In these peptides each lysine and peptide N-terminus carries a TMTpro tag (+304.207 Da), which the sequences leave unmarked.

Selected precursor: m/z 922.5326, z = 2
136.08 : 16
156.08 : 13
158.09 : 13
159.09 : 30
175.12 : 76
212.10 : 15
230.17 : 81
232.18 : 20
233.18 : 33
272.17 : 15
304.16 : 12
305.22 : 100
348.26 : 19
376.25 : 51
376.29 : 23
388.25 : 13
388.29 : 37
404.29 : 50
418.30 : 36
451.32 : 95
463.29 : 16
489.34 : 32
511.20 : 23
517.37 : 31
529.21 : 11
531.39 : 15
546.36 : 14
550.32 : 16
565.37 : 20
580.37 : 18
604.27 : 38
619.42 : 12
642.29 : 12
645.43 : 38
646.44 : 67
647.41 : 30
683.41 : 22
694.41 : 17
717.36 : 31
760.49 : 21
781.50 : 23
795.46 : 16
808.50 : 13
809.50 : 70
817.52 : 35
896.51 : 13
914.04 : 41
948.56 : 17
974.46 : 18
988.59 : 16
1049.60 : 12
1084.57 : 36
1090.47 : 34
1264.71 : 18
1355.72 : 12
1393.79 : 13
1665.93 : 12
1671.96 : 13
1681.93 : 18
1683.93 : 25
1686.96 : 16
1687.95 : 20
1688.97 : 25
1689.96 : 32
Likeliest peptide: ALGTLGMTTNEK
Probability: 0.99
Elemental formula: C67[13C]14H140N16[15N]4O25S
Theoretical neutral mass: 1843.0370 Da
Error: +7.4 ppm
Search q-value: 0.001
Protein: E3 ubiquitin-protein ligase UBR4 (Ubr4, A2AN08)
Taxon: Mus musculus
Neutral mass: 1843.051 Da
Residues whose order the peaks leave open: none
What each peak is: 305.22: whole tag, 348.26: a1, 376.25: b1, 451.32: y1, 489.34: b2, 546.36: b3, 580.37: y2, 647.41: b4, 694.41: y3, 760.49: b5, 795.46: y4, 817.52: b6, 896.51: y5, 948.56: b7, 1049.60: b8, 1084.57: y7, 1264.71: b10, 1355.72: y10

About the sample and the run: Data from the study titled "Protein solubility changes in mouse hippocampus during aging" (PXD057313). Biological source: Mus musculus. Sample details: run type: fraction series; material: hippocampus; fraction: 13. Digestion was done with trypsin. Measured on Orbitrap Exploris 480 (HCD).